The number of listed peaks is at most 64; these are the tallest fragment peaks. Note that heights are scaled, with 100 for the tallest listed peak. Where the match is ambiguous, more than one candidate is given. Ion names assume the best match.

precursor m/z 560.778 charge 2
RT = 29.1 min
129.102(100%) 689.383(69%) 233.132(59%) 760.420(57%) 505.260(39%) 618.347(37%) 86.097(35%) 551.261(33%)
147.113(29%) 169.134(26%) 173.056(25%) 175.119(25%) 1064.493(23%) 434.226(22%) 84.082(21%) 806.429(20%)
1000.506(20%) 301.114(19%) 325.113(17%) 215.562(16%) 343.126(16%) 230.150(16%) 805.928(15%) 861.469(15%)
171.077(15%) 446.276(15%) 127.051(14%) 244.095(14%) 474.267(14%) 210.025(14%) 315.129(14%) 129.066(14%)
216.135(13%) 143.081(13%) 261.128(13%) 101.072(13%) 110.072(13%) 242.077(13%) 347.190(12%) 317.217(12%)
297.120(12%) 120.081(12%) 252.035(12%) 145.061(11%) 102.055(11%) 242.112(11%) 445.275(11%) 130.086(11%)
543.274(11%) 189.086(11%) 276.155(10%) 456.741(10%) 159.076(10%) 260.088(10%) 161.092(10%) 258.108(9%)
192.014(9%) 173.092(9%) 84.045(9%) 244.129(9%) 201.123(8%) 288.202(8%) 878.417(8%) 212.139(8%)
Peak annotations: y1 147.113, y2 276.155, y3 347.190, y4 434.226, y5 505.260, y6 618.347, y7 689.383, y8 760.420, y9 861.469, b2 173.056, b3 260.088, y1-H2O 129.102, y1-NH3 130.086, b3-H2O 242.077, b4-H2O 343.126, a2 145.061, internal TAA 244.129, E-H2O immonium 84.045, K-NH3 immonium 84.082, L/I immonium 86.097, E immonium 102.055
Shortlist:
1) GDSTAALASAEK: very strong, 99%
Mods: none; Molecular formula: C45H77N13O20; Share of listed intensity explained: 46%; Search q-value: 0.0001; From protein: Uncharacterized protein (Esi_0176_0037, D8LGR6); Species: Ectocarpus siliculosus; Order taken from the database: G1-D2

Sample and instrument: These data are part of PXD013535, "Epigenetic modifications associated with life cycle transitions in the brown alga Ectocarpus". The sample comes from Ectocarpus siliculosus. Experimental condition: strain: Ec32; material: histones from isolated nuclei; extract: acid-extracted histones, SDS-PAGE gel band, protease digest. Protease: trypsin. Peptides were fragmented with HCD and the spectra were recorded on Q Exactive HF-X.